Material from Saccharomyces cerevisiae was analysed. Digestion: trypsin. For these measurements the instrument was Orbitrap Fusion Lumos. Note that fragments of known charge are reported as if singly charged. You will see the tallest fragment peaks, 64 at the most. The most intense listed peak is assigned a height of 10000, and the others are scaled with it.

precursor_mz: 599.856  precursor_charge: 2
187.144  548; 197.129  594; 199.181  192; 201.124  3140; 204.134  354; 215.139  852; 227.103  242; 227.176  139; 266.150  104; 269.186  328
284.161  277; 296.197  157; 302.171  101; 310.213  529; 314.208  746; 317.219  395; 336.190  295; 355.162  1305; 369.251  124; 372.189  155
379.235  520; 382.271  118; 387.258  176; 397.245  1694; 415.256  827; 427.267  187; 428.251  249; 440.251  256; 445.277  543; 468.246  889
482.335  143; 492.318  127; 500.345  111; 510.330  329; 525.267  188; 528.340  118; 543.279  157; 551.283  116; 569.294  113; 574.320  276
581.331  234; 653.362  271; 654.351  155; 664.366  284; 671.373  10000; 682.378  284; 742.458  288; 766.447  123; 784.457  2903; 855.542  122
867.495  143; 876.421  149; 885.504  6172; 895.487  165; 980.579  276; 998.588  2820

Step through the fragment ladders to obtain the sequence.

At charge 2+, a precursor m/z of 599.856 gives a neutral mass of 1197.697 Da.

y-ion series, C-terminus onward, starting at 19.018 (water plus a proton):
y2 204.134: +185.116 = possibly G + K (order not shown)
y3 317.219: +113.085 = L/I
y4 445.277: +128.058 = Q
y5 574.320: +129.043 = E
y6 671.373: +97.053 = P
y7 784.457: +113.084 = L/I
y8 885.504: +101.047 = T
y9 998.588: +113.084 = L/I
Taking the last y ion from MH+ leaves 200.12 = possibly L/I + S, or T + V (order not shown)

b ions in order from the N-terminus, measured from a proton (1.007):
b2 201.124: +200.117 = possibly L/I + S, or T + V (order not shown)
b3 314.208: +113.084 = L/I
b4 415.256: +101.048 = T
b5 528.340: +113.084 = L/I

These steps get as far as (200.117 Da)LTLPEQL(185.116 Da), leaving the gaps open. L is written for L/I.

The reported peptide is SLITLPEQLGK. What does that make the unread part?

Gap 200.117 -> SL (200.116)
Gap 185.116 -> GK (185.116)
The whole peptide comes to 1197.697 Da, against 1197.697 measured.

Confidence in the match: 99%
Interpreted peaks: 671.373 (y6), 885.504 (y8), 201.124 (b2), 784.457 (y7), 998.588 (y9), 397.245 (b4-H2O), 355.162 (internal PEQ), 468.246 (internal LPEQ), 215.139 (internal IT), 415.256 (b4), 314.208 (b3), 197.129 (internal IT-H2O), 187.144 (internal IT-CO), 445.277 (y4), 317.219 (y3), 204.134 (y2), 510.330 (b5-H2O), 336.190 (y6^2), 574.320 (y5), 980.579 (y9-H2O), 653.362 (y6-H2O), 428.251 (y4-NH3), 227.103 (internal PE), 199.181 (internal LI-CO), 525.267 (internal PEQLG), 427.267 (y4-H2O), 387.258 (a4), 296.197 (b3-H2O), 654.351 (y6-NH3), 867.495 (y8-H2O), 227.176 (internal LI), 766.447 (y7-H2O), 528.340 (b5), 500.345 (a5)